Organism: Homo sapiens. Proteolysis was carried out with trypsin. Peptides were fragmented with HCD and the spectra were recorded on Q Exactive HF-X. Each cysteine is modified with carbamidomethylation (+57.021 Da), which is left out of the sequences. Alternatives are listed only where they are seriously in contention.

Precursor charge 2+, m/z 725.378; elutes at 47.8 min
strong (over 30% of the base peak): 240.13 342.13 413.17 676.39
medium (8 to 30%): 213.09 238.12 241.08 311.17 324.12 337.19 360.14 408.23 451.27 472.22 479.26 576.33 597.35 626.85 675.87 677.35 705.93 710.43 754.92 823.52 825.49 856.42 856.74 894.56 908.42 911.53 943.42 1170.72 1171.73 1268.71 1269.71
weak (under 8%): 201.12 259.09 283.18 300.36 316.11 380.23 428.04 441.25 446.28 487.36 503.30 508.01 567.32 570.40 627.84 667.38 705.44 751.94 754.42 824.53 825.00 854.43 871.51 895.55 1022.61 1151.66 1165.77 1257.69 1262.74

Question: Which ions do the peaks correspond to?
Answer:
m/z 201.12: b2
m/z 441.25: y4-H3PO4
m/z 576.33: y10-H3PO4^2
m/z 597.35: y5-H3PO4
m/z 626.85: y11-H3PO4^2
m/z 676.39: parent-H3PO4^2
m/z 710.43: y6-H3PO4
m/z 823.52: y7-H3PO4
m/z 894.56: y8-H3PO4
m/z 911.53: b8
m/z 1022.61: y9-H3PO4
m/z 1151.66: y10-H3PO4

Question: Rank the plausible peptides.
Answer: VTEQALLRPQS(ph)K
Certainty: 99%

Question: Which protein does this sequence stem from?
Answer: Pleckstrin homology domain-containing family A member 1 (PLEKHA1, Q9HB21), residues 370 to 381.

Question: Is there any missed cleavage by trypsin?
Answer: None were missed.

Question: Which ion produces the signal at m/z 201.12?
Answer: It is b2 at m/z 201.12: the first 2 residues (VT), charge 1+.